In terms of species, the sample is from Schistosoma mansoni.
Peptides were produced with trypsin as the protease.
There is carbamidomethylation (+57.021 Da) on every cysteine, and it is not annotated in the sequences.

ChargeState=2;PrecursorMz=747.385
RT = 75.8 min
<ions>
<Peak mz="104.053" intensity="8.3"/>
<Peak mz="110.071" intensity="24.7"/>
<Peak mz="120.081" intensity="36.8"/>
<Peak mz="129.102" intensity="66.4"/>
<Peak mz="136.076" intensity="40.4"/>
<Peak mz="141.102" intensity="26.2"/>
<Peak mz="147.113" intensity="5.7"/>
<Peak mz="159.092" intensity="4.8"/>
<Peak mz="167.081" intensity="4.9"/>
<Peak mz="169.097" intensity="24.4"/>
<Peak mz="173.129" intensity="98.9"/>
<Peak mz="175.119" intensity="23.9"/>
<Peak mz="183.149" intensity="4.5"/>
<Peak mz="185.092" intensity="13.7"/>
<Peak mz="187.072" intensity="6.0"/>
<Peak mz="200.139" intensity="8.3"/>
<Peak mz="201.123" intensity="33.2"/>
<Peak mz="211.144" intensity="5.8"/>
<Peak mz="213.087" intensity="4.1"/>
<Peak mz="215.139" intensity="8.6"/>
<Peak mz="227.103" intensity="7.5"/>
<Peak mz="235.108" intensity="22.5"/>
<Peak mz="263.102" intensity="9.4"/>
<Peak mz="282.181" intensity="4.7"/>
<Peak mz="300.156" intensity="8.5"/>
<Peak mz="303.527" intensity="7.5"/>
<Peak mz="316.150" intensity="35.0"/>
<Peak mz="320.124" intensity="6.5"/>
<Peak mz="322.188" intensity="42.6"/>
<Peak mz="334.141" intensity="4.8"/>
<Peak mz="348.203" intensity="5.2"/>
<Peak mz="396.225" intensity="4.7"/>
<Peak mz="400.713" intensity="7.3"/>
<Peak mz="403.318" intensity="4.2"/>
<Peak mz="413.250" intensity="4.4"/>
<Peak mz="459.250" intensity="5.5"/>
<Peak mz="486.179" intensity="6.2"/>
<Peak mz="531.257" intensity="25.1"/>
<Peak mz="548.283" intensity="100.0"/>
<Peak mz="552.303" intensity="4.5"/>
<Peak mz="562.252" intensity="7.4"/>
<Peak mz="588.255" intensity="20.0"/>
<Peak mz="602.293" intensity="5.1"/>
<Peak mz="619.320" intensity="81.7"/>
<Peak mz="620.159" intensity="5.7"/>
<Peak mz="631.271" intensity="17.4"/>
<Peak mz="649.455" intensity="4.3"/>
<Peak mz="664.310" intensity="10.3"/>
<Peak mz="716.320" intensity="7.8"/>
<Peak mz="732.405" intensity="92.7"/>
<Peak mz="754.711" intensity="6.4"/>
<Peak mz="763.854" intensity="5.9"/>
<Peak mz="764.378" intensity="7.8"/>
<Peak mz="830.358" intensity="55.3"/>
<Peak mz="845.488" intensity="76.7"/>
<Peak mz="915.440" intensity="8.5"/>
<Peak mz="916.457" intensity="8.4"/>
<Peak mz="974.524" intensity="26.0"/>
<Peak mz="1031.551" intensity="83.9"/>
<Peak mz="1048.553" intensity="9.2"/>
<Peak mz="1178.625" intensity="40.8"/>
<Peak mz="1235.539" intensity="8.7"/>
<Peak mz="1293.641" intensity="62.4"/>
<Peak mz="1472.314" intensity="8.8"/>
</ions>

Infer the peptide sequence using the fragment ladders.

The precursor has m/z 747.385 and charge 2+, which gives a neutral mass of 1492.755 Da.

y ladder (C-terminus first), start = water + proton (19.018):
y1 175.119: +156.101 = R
y2 322.188: +147.069 = F
y4 548.283: +226.095 = tentatively E + P, order unknown
y5 619.320: +71.037 = A
y6 732.405: +113.085 = L/I
y7 845.488: +113.083 = L/I
y8 974.524: +129.036 = E
y9 1031.551: +57.027 = G
y10 1178.625: +147.074 = F
y11 1293.641: +115.016 = D
MH+ - last y ion: 200.12 = tentatively L/I + S, or T + V, order unknown

We read the b series from the N-terminus, starting from a proton (1.007):
b2 201.123: +200.116 = tentatively L/I + S, or T + V, order unknown
b3 316.150: +115.027 = D

These singly charged ions give only part of the sequence: [200.116 Da]DFGELLA[226.095 Da]FR. Leu and Ile weigh the same, so both are written L.

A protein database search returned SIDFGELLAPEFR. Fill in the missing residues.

200.116: SI, 200.116 by calculation
226.095: PE, 226.095 by calculation
Calculated mass 1492.756 Da; observed 1492.755 Da.

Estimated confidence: 0.99
Assignments:
| m/z | ion |
|---|---|
| 120.081 | imm. F |
| 141.102 | int AP-CO |
| 169.097 | int AP |
| 173.129 | a2+ |
| 175.119 | y1+ |
| 187.072 | int GE |
| 201.123 | b2+ |
| 227.103 | int PE |
| 235.108 | int DF-CO |
| 263.102 | int DF |
| 282.181 | int LAP |
| 300.156 | int GEL |
| 316.150 | b3+ |
| 320.124 | int DFG |
| 322.188 | y2+ |
| 334.141 | int FGE |
| 531.257 | y4-NH3+ |
| 548.283 | y4+ |
| 602.293 | y5-NH3+ |
| 619.320 | y5+ |
| 631.271 | b6-H2O+ |
| 732.405 | y6+ |
| 845.488 | y7+ |
| 974.524 | y8+ |
| 1031.551 | y9+ |
| 1178.625 | y10+ |
| 1293.641 | y11+ |